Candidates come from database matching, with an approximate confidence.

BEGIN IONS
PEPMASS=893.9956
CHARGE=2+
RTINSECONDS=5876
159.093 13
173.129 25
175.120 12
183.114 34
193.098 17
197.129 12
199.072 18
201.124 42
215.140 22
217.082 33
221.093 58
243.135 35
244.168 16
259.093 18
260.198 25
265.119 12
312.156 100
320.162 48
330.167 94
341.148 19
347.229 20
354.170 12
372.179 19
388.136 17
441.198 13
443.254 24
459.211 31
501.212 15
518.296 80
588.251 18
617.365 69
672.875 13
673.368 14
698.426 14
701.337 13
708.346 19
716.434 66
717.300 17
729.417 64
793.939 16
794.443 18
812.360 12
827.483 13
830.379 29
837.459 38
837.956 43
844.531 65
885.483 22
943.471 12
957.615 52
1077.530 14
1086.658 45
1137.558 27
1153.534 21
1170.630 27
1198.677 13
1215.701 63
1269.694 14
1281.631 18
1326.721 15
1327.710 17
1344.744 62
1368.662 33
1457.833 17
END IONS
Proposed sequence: ISELEEELKVVGNSLK
ID confidence: confident
Modifications: none
Precursor error: +2.4 ppm
Share of listed intensity explained: 77%
Cleavages seen: 14 of 15
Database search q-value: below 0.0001
Observed mass: 1785.977 Da
Peak assignments:
m/z 173.129: a2
m/z 183.114: b2-H2O
m/z 199.072: int SE-H2O
m/z 201.124: b2
m/z 215.140: int EL-CO
m/z 217.082: int SE
m/z 243.135: int EL
m/z 259.093: int EE
m/z 260.198: y2
m/z 312.156: b3-H2O
m/z 330.167: b3
m/z 347.229: y3
m/z 354.170: int ELE-H2O
m/z 372.179: int ELE
m/z 388.136: int EEE
m/z 443.254: b4
m/z 459.211: int SELE
m/z 518.296: y5
m/z 617.365: y6
m/z 672.875: y12++
m/z 698.426: y7-H2O
m/z 701.337: b6
m/z 716.434: y7
m/z 729.417: y13++
m/z 793.939: y14++
m/z 794.443: y14++ iso1
m/z 830.379: b7
m/z 837.459: y15++
m/z 837.956: y15++ iso1
m/z 844.531: y8
m/z 885.483: p-NH3++
m/z 943.471: b8
m/z 957.615: y9
m/z 1086.658: y10
m/z 1170.630: b10
m/z 1198.677: y11-NH3
m/z 1215.701: y11
m/z 1269.694: b11
m/z 1326.721: b12
m/z 1327.710: y12-NH3
m/z 1344.744: y12
m/z 1457.833: y13

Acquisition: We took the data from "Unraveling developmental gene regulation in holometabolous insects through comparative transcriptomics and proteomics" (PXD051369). Derived from Bombyx mori. Enzymatic digestion was performed using trypsin. Run on Orbitrap Exploris 480, fragmented with HCD.